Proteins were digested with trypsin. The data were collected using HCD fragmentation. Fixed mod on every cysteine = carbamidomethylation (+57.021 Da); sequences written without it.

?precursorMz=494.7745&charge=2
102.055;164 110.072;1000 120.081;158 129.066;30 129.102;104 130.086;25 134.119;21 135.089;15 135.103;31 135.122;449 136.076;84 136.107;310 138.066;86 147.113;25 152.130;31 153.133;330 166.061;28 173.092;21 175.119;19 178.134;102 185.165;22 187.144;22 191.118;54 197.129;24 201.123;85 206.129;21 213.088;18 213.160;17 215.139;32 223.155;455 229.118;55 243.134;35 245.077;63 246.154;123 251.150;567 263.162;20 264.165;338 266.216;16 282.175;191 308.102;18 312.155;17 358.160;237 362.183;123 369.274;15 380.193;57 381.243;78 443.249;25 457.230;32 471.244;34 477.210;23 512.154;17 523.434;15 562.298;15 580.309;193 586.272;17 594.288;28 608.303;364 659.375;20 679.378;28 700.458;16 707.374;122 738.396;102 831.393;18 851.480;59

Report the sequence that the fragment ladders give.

Taking the precursor at m/z 494.7745 with its charge of 2+, we get a neutral mass of 987.534 Da.

y series from the C-terminal end, starting value H2O + H+ (19.018):
y1 153.133: +134.115 = K(+6.02)
y2 282.175: +129.042 = E
y3 381.243: +99.068 = V
y ion 738.396: +357.153 = unidentified residues
y ion 851.480: +113.084 = L/I
Remaining mass between the last y ion and MH+: 137.06 = H

Reading from the N-terminal end, the b series starts at a proton (1.007):
b2 251.150: +250.143 = a gap consistent with H + L/I
b3 380.193: +129.043 = E
b5 608.303: +228.110 = a gap consistent with D + L/I, or E + V, or M + P
b6 707.374: +99.071 = V
Interval from the last b ion to the full peptide (MH+ less H2O): 263.16 = unidentified residues

Putting the steps together: HLE<228.110>VEK(+6). This is not a full sequence. Read L as L or I.

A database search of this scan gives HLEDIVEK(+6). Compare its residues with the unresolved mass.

- DI: calculated 228.111, observed 228.110
The whole peptide comes to 987.533 Da, against 987.534 measured.

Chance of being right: 99%
Peak identities: y1 153.133 | y2 282.175 | y3 381.243 | y6 738.396 | y7 851.480 | b2 251.150 | b3 380.193 | b5 608.303 | b6 707.374 | y1-H2O 135.122 | y1-NH3 136.107 | y2-H2O 264.165 | b3-H2O 362.183 | b4-H2O 477.210 | a2 223.155 | a5 580.309 | a6 679.378 | int. IV-CO 185.165 | int. DI-CO 201.123 | int. IV 213.160 | int. LE-CO 215.139 | int. DI 229.118 | int. LE 243.134 | int. ED 245.077 | int. LED 358.160 | int. EDIV 457.230 | int. LEDI 471.244 | immonium E 102.055 | immonium H 110.072